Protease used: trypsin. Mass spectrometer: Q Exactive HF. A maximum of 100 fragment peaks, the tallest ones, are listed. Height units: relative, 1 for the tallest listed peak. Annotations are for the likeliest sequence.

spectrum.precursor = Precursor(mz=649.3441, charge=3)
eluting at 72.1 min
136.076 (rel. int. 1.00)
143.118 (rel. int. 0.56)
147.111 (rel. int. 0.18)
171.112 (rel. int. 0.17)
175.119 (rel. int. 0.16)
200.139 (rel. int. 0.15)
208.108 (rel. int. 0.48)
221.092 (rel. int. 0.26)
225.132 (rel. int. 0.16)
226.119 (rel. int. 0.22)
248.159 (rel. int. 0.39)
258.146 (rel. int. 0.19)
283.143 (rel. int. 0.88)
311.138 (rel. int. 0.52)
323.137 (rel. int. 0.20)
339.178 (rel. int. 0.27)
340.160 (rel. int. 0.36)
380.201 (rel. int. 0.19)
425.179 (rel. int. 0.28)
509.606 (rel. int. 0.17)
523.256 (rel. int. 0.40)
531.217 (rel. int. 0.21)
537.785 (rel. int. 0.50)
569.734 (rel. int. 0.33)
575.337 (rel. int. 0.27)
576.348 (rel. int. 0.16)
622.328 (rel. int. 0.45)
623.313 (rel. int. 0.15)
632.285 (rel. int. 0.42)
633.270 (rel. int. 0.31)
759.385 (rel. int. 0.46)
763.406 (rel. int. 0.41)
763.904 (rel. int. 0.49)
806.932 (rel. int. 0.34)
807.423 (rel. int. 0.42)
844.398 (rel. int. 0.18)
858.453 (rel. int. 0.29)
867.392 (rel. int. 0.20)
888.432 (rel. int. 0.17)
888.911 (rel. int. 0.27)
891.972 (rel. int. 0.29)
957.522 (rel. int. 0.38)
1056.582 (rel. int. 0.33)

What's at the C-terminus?
Arginine [R].

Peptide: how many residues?
It contains 17 residues.

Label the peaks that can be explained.
imm(Y) 136.076
y1+ 175.119
b2+ 221.092
int GIS 258.146
y6++ 380.201
y4+ 523.256
y5+ 622.328
y6+ 759.385
y13++ 763.406
y13++ isotope 763.904
y14++ 806.932
y7+ 858.453
y16++ 891.972
y8+ 957.522
y9+ 1056.582

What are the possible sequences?
* YGISPDEKVVVHVSNFR (confidence 99%)

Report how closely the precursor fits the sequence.
The theoretical m/z is 649.3425, which gives an error of +2.4 ppm.

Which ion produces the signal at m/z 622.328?
m/z 622.328 is identified as y5+, representing the last 5 residues (VSNFR), charge 1+.

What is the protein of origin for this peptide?
N-acetyl-alpha-D-glucosaminyl L-malate synthase BshA (BATR1942_09095, A0ABM5LXX0), residues 193 to 209.